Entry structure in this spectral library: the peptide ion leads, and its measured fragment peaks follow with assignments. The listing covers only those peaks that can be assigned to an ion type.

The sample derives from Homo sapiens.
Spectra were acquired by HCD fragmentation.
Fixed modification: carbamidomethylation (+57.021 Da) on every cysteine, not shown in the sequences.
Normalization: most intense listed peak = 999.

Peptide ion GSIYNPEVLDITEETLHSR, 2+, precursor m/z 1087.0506
110.072 322 H immonium
136.076 430 Y immonium
175.119 265 y(1)
201.123 121 int. SI
212.103 129 int. NP
227.102 259 int. PE
240.134 467 b(3)-H2O
251.151 190 int. LH
258.144 334 b(3)
262.151 178 y(2)
278.114 279 int. YN
326.171 261 int. PEV
399.210 230 y(3)
421.208 121 b(4)
439.255 104 int. PEVL
518.223 145 b(5)-NH3
535.253 140 b(5)
554.280 116 int. PEVLD
613.347 198 y(5)
742.384 156 y(6)
819.919 491 y(14)++
871.422 134 y(7)
876.931 123 y(15)++
972.474 467 y(8)
1070.527 107 b(10)-H2O
1200.589 512 y(10)
1313.663 719 y(11)
1412.747 242 y(12)
1541.772 105 y(13)
1638.838 999 y(14)
1752.862 106 y(15)
Reliability: 0.99

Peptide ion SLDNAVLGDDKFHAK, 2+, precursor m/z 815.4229
110.072 91 H immonium
129.103 94 y(1)-H2O
147.114 72 y(1)
173.130 293 a(2)
186.089 60 int. NA
201.125 180 b(2)
209.105 70 int. HA
218.152 161 y(2)
230.078 96 int. DN
301.116 212 int. DNA
316.152 126 b(3)
355.210 244 y(3)
400.184 88 int. DNAV
413.168 67 b(4)-NH3
430.195 114 b(4)
473.236 72 a(5)
483.223 233 b(5)-H2O
484.206 254 b(5)-NH3
501.233 505 b(5)
502.280 120 y(4)
582.292 111 b(6)-H2O
583.279 160 b(6)-NH3
600.305 148 b(6)
630.377 185 y(5)
657.850 115 y(12)++
696.364 68 b(7)-NH3
706.849 67 b(13)++
715.364 142 y(13)++
742.370 57 b(14)++
745.404 170 y(6)
806.415 71 prec-H2O++
806.911 163 prec-NH3++
860.433 97 y(7)
917.453 844 y(8)
1012.530 87 y(9)-H2O
1030.538 999 y(9)
1129.612 483 y(10)
1200.648 115 y(11)
1275.644 59 b(12)
1429.721 64 y(13)
Reliability: 0.99